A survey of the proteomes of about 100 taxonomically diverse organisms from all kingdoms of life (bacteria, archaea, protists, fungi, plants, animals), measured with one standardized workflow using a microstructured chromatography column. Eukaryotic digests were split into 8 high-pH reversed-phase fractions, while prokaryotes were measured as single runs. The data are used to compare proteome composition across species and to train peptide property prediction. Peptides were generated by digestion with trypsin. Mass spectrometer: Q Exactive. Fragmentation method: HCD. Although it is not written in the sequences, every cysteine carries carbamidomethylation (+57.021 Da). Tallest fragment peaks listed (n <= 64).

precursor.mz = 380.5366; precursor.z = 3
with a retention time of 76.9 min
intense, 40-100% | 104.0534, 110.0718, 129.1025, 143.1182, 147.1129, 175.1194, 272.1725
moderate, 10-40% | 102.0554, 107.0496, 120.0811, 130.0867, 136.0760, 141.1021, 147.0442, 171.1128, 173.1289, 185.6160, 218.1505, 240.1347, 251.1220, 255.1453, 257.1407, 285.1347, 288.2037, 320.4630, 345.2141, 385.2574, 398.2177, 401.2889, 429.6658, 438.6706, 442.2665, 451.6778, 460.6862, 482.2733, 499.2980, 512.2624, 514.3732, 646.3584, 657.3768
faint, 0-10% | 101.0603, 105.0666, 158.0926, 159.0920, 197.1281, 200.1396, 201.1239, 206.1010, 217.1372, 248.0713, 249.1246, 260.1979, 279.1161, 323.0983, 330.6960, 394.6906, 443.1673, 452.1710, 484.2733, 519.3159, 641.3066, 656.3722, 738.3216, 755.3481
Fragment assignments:
- 175.1194: y1
- 272.1725: y2
- 385.2574: y3
- 499.2980: y4
- 285.1347: b2
- 398.2177: b3
- 512.2624: b4
- 641.3066: b5
- 755.3481: b6
- 158.0926: y1-NH3
- 255.1453: y2-NH3
- 482.2733: y4-NH3
- 738.3216: b6-NH3
- 257.1407: a2
- 102.0554: imm. E
- 110.0718: imm. H
- 120.0811: imm. F
Leading candidate: HFLNENLPR - firm
Modifications: none
Formula: C51H78N16O14
Precursor error: -0.3 ppm
Share of listed intensity explained: 39%
Cleavages seen: 7 of 8
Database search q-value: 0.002